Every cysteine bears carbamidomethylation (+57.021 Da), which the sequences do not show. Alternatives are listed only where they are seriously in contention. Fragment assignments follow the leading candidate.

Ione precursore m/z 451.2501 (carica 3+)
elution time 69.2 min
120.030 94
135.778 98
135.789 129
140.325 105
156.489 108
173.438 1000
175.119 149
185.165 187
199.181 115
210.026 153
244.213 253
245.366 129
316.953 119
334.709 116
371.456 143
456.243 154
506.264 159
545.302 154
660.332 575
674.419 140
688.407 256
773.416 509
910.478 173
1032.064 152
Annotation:
mz,ion
175.119,y1+ +R
545.302,y4+ +ELQ
660.332,y5+ +D
773.416,y6+ +I
910.478,y7+ +H
506.264,y8++ +T
199.181,a2+
Top hit: LLNTHIDELQR
Posterior probability: 0.99
Alternatives: none close
PTMs: none | Chemical formula: C58H98N18O19 | Theoretical neutral mass: 1350.7256 Da | Precursor error: +2.1 ppm | Explained intensity: 35% | Bond coverage: 6 of 10 | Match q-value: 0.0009 | From protein: Deuterosome assembly protein 1 (Deup1, Q7M6Y5) | Protein positions: 573-583 | Organism: Mus musculus | Order taken from the database: L1-N3, E8-Q10

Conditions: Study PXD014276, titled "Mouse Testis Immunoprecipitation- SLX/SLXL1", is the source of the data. Origin (species): Mus musculus. Experimental condition: material: testis lysate; treatment: SLX/SLXL1 antibody immunoprecipitation. Digestion of the proteins employed trypsin. Peptide fragmentation: HCD.